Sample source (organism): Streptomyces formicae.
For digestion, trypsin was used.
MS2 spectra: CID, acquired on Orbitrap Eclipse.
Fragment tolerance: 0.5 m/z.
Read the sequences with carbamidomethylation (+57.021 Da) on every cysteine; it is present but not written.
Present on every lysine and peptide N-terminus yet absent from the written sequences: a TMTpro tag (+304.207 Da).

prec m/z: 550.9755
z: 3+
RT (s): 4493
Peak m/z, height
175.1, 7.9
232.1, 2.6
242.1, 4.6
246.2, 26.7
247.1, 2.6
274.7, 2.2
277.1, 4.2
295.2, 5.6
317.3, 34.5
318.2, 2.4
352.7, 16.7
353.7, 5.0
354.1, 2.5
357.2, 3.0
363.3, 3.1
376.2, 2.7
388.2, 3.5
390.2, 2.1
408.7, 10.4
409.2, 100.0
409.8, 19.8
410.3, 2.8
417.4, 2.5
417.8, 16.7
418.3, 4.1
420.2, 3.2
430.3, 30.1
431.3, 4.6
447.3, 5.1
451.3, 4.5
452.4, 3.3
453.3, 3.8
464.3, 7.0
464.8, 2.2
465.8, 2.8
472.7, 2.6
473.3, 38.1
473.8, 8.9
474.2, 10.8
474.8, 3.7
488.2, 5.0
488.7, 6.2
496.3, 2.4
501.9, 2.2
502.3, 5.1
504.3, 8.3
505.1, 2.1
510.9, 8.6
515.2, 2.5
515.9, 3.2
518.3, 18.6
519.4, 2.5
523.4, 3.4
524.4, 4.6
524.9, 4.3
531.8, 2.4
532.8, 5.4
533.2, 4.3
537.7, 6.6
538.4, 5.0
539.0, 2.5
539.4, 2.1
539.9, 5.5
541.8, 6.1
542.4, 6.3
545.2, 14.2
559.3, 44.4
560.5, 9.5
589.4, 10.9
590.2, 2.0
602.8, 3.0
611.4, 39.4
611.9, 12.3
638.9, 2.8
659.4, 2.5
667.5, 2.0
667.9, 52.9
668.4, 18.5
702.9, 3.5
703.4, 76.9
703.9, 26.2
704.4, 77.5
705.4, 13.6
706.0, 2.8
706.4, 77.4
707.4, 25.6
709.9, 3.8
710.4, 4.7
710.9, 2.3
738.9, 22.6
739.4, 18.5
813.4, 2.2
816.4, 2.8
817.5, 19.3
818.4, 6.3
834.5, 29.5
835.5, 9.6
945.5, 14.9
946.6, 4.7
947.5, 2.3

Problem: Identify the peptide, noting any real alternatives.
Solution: AAAADLQFEIAAR
ID confidence: 0.99

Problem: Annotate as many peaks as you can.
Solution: y1 (175.1), y2 (246.2), y3 (317.3), b5(2+) (352.7), b1 (376.2), b6(2+) (409.2), y7(2+) (417.8), y4 (430.3), y4 isotope (431.3), b2 (447.3), b7(2+) (473.3), b3 (518.3), b3 isotope (519.4), y9(2+) (531.8), y5-17 (542.4), prec-18(3+) (545.2), y5 (559.3), y5 isotope (560.5), b4 (589.4), b9(2+) (611.4), b10(2+) (667.9), b11(2+) (703.4), b5 (704.4), b5 isotope (705.4), y6 (706.4), y6 isotope (707.4), b12(2+) (738.9), b6 (817.5), b6 isotope (818.4), y7 (834.5), y7 isotope (835.5), b7 (945.5), b7 isotope (946.6)

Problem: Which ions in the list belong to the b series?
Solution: b1, b2, b3, b4, b5, b6, b7, b9, b10, b11 and b12.

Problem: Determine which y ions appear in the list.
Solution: y1, y2, y3, y4, y5, y6, y7 and y9.

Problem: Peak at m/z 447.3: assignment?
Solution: Peak at m/z 447.3, assigned b2: the first 2 residues (AA), charge 1+.

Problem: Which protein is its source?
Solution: UvrABC system protein B (uvrB, A0A291Q5Z6), residues 679 to 691.